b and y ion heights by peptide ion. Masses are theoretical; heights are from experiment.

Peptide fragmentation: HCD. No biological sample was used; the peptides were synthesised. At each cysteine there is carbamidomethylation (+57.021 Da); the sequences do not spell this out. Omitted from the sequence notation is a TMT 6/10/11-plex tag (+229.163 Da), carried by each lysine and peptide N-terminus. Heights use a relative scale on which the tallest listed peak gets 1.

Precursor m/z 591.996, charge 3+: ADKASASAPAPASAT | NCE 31
120.066 0.030 "y1+"
191.103 0.020 "y2+"
416.234 0.010 "b2+"
446.225 0.070 "y5+"
501.803 0.020 "b6++"
545.319 0.070 "b7++"
580.837 0.390 "b8++"
629.364 0.080 "b9++"
664.882 1.000 "b10++"
713.409 0.010 "b11++"
748.927 0.130 "b12++"
792.443 0.060 "b13++"
1160.668 0.020 "b8+"

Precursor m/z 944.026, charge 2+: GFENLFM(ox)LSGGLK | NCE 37
287.192 0.320 "b1+"
376.276 0.800 "y1+"
434.260 0.330 "b2+"
489.360 0.180 "y2+"
546.381 0.260 "y3+"
563.303 0.570 "b3+"
603.403 0.580 "y4+"
677.346 1.000 "b4+"
690.435 0.660 "y5+"
790.430 0.760 "b5+"
803.519 0.380 "y6+"
937.498 0.670 "b6+"
950.554 0.050 "y7+"
1084.533 0.080 "b7+"
1097.623 0.040 "y8+"
1197.618 0.030 "b8+"
1210.707 0.010 "y9+"
1284.650 0.010 "b9+"
1324.750 0.010 "y10+"
1398.693 0.020 "b11+"
1511.777 0.010 "b12+"

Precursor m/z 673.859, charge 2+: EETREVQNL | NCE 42
132.102 0.190 "y1+"
246.145 0.262 "y2+"
359.213 0.952 "b1+"
373.206 0.548 "b4++"
374.203 0.071 "y3+"
437.727 0.571 "b5++"
473.272 0.452 "y4+"
487.261 0.286 "b6++"
488.255 1.000 "b2+"
551.291 0.762 "b7++"
589.303 0.571 "b3+"
608.312 0.428 "b8++"
745.404 0.095 "b4+"
758.416 0.095 "y6+"
859.463 0.690 "y7+"
874.447 0.119 "b5+"
973.515 0.119 "b6+"
988.506 0.381 "y8+"
1101.574 0.071 "b7+"

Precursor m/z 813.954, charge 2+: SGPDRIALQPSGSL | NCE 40
132.102 0.220 "y1+"
219.134 0.310 "y2+"
276.155 0.070 "y3+"
317.202 0.420 "b1+"
363.187 0.260 "y4+"
374.224 0.290 "b2+"
460.240 0.700 "y5+"
463.766 0.380 "b7++"
471.276 0.020 "b3+"
520.309 0.390 "b8++"
584.338 1.000 "b9++"
586.303 0.900 "b4+"
588.299 0.060 "y6+"
632.864 0.160 "b10++"
676.380 0.240 "b11++"
701.383 0.070 "y7+"
704.891 0.190 "b12++"
742.405 0.200 "b5+"
748.407 0.140 "b13++"
855.489 0.100 "b6+"
885.504 0.050 "y9+"
926.526 0.240 "b7+"
1039.610 0.460 "b8+"
1041.605 0.540 "y10+"
1167.668 0.520 "b9+"
1253.685 0.110 "y12+"
1310.706 0.170 "y13+"
1351.753 0.020 "b11+"

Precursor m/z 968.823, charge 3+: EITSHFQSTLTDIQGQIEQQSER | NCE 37
175.119 0.290 "y1+"
304.162 0.030 "y2+"
359.213 0.170 "b1+"
391.194 0.100 "y3+"
399.221 0.850 "b5++"
472.297 0.150 "b2+"
472.756 0.450 "b6++"
519.252 0.090 "y4+"
536.785 1.000 "b7++"
573.345 0.220 "b3+"
580.301 0.250 "b8++"
630.825 0.130 "b9++"
647.311 0.260 "y5+"
660.377 0.820 "b4+"
776.353 0.260 "y6+"
795.404 0.360 "b12++"
797.435 0.610 "b5+"
889.437 0.210 "y7+"
944.504 0.240 "b6+"
1017.496 0.100 "y8+"
1072.562 0.130 "b7+"
1074.517 0.680 "y9+"
1159.594 0.050 "b8+"
1202.576 0.380 "y10+"
1315.660 0.300 "y11+"
1430.687 0.180 "y12+"
1531.735 0.240 "y13+"
1589.801 0.050 "b12+"
1644.819 0.100 "y14+"
1745.866 0.050 "y15+"

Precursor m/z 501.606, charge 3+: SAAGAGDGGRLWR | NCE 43
175.119 0.500 "y1+"
315.695 0.010 "y4++"
317.202 0.190 "b1+"
361.198 0.210 "y2+"
372.717 1.000 "y6++"
388.239 0.380 "b2+"
430.230 0.010 "y7++"
458.741 0.020 "y8++"
459.276 0.280 "b3+"
474.282 0.210 "y3+"
494.260 0.020 "y9++"
515.267 0.080 "b10++"
516.298 0.640 "b4+"
522.770 0.040 "y10++"
558.289 0.050 "y11++"
571.809 0.010 "b11++"
587.335 0.120 "b5+"
593.807 0.050 "y12++"
644.357 0.070 "b6+"
664.849 0.030 "b12++"
687.405 0.020 "y5+"
744.426 0.030 "y6+"
759.383 0.130 "b7+"

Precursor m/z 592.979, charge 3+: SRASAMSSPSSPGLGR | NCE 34
175.119 0.380 "y1+"
232.140 0.070 "y2+"
237.155 0.130 "b2++"
250.153 0.180 "y5++"
272.674 0.040 "b3++"
293.669 0.050 "y6++"
316.190 0.090 "b4++"
317.202 0.020 "b1+"
345.224 0.030 "y3+"
351.708 0.150 "b5++"
385.711 0.900 "y8++"
402.246 0.100 "y4+"
417.229 0.310 "b6++"
429.227 0.110 "y9++"
460.745 0.460 "b7++"
472.743 0.030 "y10++"
499.299 0.630 "y5+"
504.261 1.000 "b8++"
552.787 0.080 "b9++"
573.782 0.080 "y12++"
586.331 0.300 "y6+"
596.303 0.360 "b10++"
639.819 0.450 "b11++"
673.363 0.310 "y7+"
702.410 0.030 "b5+"
716.856 0.270 "b13++"
770.416 0.630 "y8+"
773.398 0.090 "b14++"
801.909 0.090 "b15++"
833.450 0.040 "b6+"
857.448 0.120 "y9+"
920.482 0.050 "b7+"
944.480 0.150 "y10+"
1007.514 0.110 "b8+"
1075.520 0.030 "y11+"
1146.557 0.010 "y12+"
1233.589 0.010 "y13+"
1278.631 0.010 "b11+"

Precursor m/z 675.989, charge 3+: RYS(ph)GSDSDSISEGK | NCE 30
193.639 0.010 "b1++"
275.171 0.020 "b2++"
325.190 0.010 "y4++"
358.670 0.050 "b3++"
376.276 0.140 "y1+"
386.271 0.010 "b1+"
387.181 0.030 "b4++"
430.697 0.030 "b5++"
433.297 0.420 "y2+"
488.210 0.350 "b6++"
531.726 0.030 "b7++"
562.340 0.290 "y3+"
589.240 0.400 "b8++"
632.756 0.170 "b9++"
649.372 1.000 "y4+"
689.298 0.060 "b10++"
732.814 0.040 "b11++"
762.456 0.080 "y5+"
797.335 0.040 "b12++"
849.488 0.200 "y6+"
964.515 0.040 "y7+"
1051.547 0.100 "y8+"
1166.574 0.020 "y9+"
1310.627 0.030 "y11+"

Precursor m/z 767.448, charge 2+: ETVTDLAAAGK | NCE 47
359.213 1.000 "b1+"
376.276 0.220 "y1+"
433.297 0.290 "y2+"
460.260 0.650 "b2+"
504.334 0.240 "y3+"
559.329 0.200 "b3+"
575.371 0.140 "y4+"
646.409 0.090 "y5+"
660.377 0.090 "b4+"
759.493 0.040 "y6+"
775.404 0.580 "b5+"
888.488 0.080 "b6+"
959.525 0.060 "b7+"

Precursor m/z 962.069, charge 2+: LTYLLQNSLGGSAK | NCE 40
343.254 0.380 "b1+"
376.276 0.800 "y1+"
444.302 0.540 "b2+"
447.313 0.230 "y2+"
534.345 0.110 "y3+"
591.366 0.190 "y4+"
607.365 0.660 "b3+"
648.388 0.510 "y5+"
720.449 0.650 "b4+"
761.472 0.220 "y6+"
833.533 0.420 "b5+"
848.504 0.200 "y7+"
961.592 0.300 "b6+"
962.547 1.000 "y8+"
1075.635 0.150 "b7+"
1090.605 0.190 "y9+"
1162.667 0.120 "b8+"
1203.689 0.210 "y10+"
1316.774 0.090 "y11+"